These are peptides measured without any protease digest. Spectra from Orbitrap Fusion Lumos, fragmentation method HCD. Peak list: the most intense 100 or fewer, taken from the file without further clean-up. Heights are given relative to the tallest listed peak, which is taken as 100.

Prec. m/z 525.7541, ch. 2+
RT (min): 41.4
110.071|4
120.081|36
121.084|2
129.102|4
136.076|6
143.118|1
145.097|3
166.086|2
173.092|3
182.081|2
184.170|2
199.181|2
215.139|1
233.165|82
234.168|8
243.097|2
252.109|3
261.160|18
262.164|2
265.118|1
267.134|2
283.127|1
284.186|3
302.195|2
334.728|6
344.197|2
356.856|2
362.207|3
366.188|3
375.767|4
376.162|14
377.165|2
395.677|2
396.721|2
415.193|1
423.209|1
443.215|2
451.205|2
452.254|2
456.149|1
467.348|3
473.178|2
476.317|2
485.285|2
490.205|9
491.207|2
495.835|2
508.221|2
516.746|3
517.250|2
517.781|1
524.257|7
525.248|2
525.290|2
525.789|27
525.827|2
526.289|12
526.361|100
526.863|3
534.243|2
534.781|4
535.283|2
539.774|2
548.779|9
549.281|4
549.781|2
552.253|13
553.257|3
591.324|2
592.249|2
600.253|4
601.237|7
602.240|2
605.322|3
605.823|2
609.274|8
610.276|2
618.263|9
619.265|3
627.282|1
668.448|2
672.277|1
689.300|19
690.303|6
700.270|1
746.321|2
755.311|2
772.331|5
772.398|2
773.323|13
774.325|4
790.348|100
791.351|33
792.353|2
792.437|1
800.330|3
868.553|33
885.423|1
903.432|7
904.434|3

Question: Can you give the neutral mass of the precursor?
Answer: Using (m/z − 1.00728) × 2, the mass is 1049.494 Da.

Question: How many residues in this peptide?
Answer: 9 amino acid residues.

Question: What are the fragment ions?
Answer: 182.081 is y(1) | 376.162 is y(3) | 490.205 is y(4) | 618.263 is y(5) | 689.300 is y(6) | 790.348 is y(7) | 395.677 is y(7)^2 | 903.432 is y(8) | 261.160 is b(2) | 362.207 is b(3) | 473.178 is y(4)-NH3 | 601.237 is y(5)-NH3 | 672.277 is y(6)-NH3 | 772.331 is y(7)-H2O | 773.323 is y(7)-NH3 | 885.423 is y(8)-H2O | 443.215 is y(8)-H2O^2 | 344.197 is b(3)-H2O | 233.165 is a(2) | 516.746 is precursor-H2O^2 | 145.097 is internal TA-CO | 173.092 is internal TA | 215.139 is internal IT | 252.109 is internal NH | 415.193 is internal TAQN | 451.205 is internal AQNH | 110.071 is immonium H | 120.081 is immonium F | 136.076 is immonium Y | 121.084 is immonium F+i | 234.168 is a(2)+i | 262.164 is b(2)+i | 377.165 is y(3)+i | 491.207 is y(4)+i | 517.250 is precursor-H2O^2+i | 602.240 is y(5)-NH3+i | 619.265 is y(5)+i | 690.303 is y(6)+i | 774.325 is y(7)-NH3+i | 791.351 is y(7)+i | 792.353 is y(7)+2i | 904.434 is y(8)+i

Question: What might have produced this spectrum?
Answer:
* FITAQNHGY | 0.99

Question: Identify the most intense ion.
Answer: m/z 790.348 is due to y(7), that is, the last 7 residues (TAQNHGY), charge 1+.